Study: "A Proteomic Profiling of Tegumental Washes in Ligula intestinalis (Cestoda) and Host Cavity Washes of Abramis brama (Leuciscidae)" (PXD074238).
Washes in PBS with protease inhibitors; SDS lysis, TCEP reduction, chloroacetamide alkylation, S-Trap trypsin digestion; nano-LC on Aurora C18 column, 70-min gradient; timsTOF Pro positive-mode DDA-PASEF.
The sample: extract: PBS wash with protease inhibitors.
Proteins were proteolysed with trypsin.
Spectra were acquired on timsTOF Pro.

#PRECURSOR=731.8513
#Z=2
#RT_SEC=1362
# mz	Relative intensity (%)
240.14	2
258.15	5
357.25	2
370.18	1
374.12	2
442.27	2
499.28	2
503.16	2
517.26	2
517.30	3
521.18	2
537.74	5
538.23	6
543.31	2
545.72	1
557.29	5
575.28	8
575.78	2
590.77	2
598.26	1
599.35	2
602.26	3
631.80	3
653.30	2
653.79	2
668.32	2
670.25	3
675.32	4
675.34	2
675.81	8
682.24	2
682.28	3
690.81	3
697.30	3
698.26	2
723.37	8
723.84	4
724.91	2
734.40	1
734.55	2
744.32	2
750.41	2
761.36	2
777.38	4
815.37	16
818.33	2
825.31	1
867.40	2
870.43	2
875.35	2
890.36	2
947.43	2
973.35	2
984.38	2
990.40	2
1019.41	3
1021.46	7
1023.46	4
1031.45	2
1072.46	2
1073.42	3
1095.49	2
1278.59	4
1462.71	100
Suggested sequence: LAEKDEEMEQIK, 0.50 / IAEKDEEMEQIK, 0.50
These differ only by I and L, which have the same mass.
Neutral mass: 1461.688 Da
Fragment matches (top candidate): y4 (517.30), y6 (777.38), y8 (1021.46), y9++ (575.28), y10 (1278.59), y11++ (675.32), b4 (442.27), b5 (557.29), b7 (815.37), b9++ (538.23), b10++ (602.26), y4-H2O (499.28), b6-H2O (668.32), prec (1462.71), int DEE (374.12)